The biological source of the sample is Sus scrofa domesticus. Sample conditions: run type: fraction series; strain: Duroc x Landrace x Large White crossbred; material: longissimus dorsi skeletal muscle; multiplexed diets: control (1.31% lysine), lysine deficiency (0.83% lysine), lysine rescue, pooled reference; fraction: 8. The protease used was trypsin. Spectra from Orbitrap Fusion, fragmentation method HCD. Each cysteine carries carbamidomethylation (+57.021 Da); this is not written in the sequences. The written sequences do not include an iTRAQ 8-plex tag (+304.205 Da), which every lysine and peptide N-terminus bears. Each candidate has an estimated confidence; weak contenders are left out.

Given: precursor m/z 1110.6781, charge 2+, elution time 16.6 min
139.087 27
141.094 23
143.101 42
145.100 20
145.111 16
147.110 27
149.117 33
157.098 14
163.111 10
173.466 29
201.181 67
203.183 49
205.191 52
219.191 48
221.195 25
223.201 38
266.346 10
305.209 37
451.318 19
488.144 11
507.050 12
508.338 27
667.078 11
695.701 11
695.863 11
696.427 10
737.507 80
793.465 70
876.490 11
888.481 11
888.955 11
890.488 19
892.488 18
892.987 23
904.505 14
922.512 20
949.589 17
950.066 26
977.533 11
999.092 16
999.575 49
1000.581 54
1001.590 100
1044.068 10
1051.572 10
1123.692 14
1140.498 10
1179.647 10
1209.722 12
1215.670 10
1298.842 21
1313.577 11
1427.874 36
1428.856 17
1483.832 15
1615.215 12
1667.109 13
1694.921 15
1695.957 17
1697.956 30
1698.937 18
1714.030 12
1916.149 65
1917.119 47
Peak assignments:
y(1): 451.32
y(2): 508.34
y(4): 696.43
y(5): 793.47
y(6): 922.51
y(7): 1051.57
y(8): 1483.83
b(1): 737.51
b(3): 1298.84
b(4): 1427.87
y(6)-18: 904.51
intact tag: 305.21
Best candidate: KKEEPTSGK
How sure: firm, 99%
Mods: only the fixed ones | Elemental formula: C70[13C]28H170N24[15N]4O28 | Mass error: -6.5 ppm | Bonds covered: 7 of 8 | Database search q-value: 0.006